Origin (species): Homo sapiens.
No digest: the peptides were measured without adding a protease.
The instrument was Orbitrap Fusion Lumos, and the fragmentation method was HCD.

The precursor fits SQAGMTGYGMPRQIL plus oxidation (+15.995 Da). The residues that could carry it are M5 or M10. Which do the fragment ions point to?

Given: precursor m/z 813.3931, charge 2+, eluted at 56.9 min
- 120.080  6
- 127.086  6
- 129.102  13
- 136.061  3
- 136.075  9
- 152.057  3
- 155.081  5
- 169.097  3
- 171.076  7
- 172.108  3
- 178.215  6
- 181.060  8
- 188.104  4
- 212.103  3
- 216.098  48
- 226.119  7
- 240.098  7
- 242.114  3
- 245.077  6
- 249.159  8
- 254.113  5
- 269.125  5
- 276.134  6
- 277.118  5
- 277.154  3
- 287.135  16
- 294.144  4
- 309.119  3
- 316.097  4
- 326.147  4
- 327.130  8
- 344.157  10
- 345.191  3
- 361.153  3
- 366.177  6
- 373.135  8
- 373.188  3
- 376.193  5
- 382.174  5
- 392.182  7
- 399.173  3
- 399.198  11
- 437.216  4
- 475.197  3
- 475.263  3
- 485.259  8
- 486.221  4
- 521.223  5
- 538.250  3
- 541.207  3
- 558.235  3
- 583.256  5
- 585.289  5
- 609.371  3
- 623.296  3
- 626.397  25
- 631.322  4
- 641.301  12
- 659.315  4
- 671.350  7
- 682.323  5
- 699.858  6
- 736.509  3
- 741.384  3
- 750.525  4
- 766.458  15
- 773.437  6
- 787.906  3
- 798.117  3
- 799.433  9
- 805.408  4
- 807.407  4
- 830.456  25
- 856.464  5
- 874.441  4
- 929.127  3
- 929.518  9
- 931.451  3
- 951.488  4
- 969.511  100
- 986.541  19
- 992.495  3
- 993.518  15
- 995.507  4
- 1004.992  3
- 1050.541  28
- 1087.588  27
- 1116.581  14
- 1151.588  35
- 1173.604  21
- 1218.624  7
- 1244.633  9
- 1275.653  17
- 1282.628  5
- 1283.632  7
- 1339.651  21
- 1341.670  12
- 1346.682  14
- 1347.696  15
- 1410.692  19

The modification sits at M10, so the peptide is SQAGMTGYGM[+15.9949]PRQIL. Ion(s) y7 at 830.456, y9 at 1050.541 and y10 at 1151.588: match for M10, no match for M5.

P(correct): 0.99
Peak labels: 626.397 [y5], 773.437 [y6 +M[+15.9949]], 830.456 [y7 +G], 993.518 [y8 +Y], 1050.541 [y9 +G], 1151.588 [y10 +T], 1282.628 [y11 +M], 1339.651 [y12 +G], 1410.692 [y13 +A], 216.098 [b2 +SQ], 287.135 [b3 +A], 344.157 [b4 +G], 475.197 [b5 +M], 609.371 [y5-NH3], 766.458 [y7-CH4SO], 929.518 [y8-CH4SO], 986.541 [y9-CH4SO], 1087.588 [y10-CH4SO], 1218.624 [y11-CH4SO], 1275.653 [y12-CH4SO], 1346.682 [y13-CH4SO], 269.125 [b3-H2O], 326.147 [b4-H2O], 327.130 [b4-NH3], 558.235 [b6-H2O], 188.104 [a2], 361.153 [internal AGMT], 136.075 [immonium Y], 1283.632 [y11 isotope], 1347.696 [y13-CH4SO isotope]